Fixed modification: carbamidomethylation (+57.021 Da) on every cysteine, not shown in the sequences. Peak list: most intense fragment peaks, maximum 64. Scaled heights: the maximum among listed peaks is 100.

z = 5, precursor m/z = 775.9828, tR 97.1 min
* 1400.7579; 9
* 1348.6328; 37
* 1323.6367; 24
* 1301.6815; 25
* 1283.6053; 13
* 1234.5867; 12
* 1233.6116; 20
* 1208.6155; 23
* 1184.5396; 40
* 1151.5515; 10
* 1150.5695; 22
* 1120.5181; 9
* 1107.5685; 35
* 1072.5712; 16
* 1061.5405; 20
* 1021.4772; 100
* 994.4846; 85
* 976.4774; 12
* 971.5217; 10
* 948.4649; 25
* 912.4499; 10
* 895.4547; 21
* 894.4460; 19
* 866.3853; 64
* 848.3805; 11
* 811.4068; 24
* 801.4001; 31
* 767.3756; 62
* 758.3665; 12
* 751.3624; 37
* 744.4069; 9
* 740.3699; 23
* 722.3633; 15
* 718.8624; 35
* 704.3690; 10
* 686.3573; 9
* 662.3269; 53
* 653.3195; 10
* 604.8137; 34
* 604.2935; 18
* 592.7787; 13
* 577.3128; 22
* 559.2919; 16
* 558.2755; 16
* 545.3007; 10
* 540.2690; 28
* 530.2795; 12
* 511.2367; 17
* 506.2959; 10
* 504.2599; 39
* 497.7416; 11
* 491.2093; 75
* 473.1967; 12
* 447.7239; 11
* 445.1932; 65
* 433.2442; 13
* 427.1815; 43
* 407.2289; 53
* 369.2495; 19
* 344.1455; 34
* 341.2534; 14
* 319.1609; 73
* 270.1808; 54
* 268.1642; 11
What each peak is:
* 407.2289 = y3
* 506.2959 = y4
* 744.4069 = y6
* 971.5217 = y8
* 1072.5712 = y9
* 1301.6815 = y11
* 1400.7579 = y12
* 577.3128 = b6
* 740.3699 = b7
* 811.4068 = b8
* 912.4499 = b9
* 948.4649 = b20²⁺
* 559.2919 = b6-H2O
* 722.3633 = b7-H2O
* 894.4460 = b9-H2O
* 447.7239 = b9-H2O²⁺
Leading candidate: AHPGLTYATAGTGTSMHLAGAM[+15.9949]FSQVTQTNLTHVPYK
Conf.: moderate
Other possibilities: AHPGLTYATAGTGTSM[+15.9949]HLAGAMFSQVTQTNLTHVPYK, very weak
Source protein: Extra-cytoplasmic Solute Receptor (bug, Q1LQA1)
Protein positions: 155-191
Protein's organism: Cupriavidus metallidurans
Measured neutral mass: 3874.878 Da

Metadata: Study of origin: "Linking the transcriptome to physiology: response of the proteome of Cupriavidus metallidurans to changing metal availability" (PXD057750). In terms of species, the sample is from Cupriavidus metallidurans CH34. Sample details: medium: Tris-buffered mineral salt medium with sodium gluconate. Protease used: trypsin. MS2 spectra: HCD, acquired on Orbitrap Exploris 480.